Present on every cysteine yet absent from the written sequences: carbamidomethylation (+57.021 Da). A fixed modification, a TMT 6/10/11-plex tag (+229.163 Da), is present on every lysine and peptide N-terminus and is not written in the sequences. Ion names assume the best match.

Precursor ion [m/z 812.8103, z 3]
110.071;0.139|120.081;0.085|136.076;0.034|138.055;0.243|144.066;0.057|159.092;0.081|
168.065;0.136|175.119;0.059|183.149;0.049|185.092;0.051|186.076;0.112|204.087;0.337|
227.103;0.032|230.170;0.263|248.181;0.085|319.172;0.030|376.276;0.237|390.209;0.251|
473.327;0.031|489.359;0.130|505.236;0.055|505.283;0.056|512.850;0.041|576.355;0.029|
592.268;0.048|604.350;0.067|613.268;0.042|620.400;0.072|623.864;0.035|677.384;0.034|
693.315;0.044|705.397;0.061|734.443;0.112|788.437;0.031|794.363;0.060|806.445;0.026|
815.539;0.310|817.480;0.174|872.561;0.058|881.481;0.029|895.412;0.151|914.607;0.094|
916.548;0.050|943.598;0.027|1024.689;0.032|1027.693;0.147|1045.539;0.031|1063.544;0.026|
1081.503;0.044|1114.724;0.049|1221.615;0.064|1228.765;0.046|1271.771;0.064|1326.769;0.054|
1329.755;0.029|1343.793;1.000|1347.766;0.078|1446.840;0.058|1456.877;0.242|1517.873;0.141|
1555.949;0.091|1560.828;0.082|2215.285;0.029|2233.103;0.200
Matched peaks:
- cleaved tag, 230.17
- y1, 376.28
- y2, 489.36
- y3, 620.40
- y4, 734.44
- b3, 815.54
- y5-CH4SO, 817.48
- y5, 881.48
- b4, 914.61
- y6-CH4SO, 916.55
- b5, 1027.69
- b6, 1114.72
- b7, 1228.77
- b8-NH3, 1326.77
- b8, 1343.79
- b9, 1456.88
- b10, 1555.95
Sequences that fit:
- KLDVLSNDLVM[Oxidation]NMLK (confident)
Formula: C99[13C]12H193N22[15N]3O30S2 | Calculated mass: 2435.4100 Da | Explained intensity: 47% | Source protein: Fructose-1,6-bisphosphatase 1 (FBP1, P09467) | Residues: 73-87 | Organism: Homo sapiens | Neutral mass: 2435.409 Da | Order taken from the database: K1-D3

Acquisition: Taxon: Homo sapiens. Conditions of this sample: material: esophageal biopsy; multiplexed: Barrett's esophagus, paired adjacent normal and non-Barrett's control biopsies. Enzymatic digestion was performed using trypsin. MS/MS acquired on Q Exactive HF-X. Charge deconvolution was applied to those fragments whose charge was readable.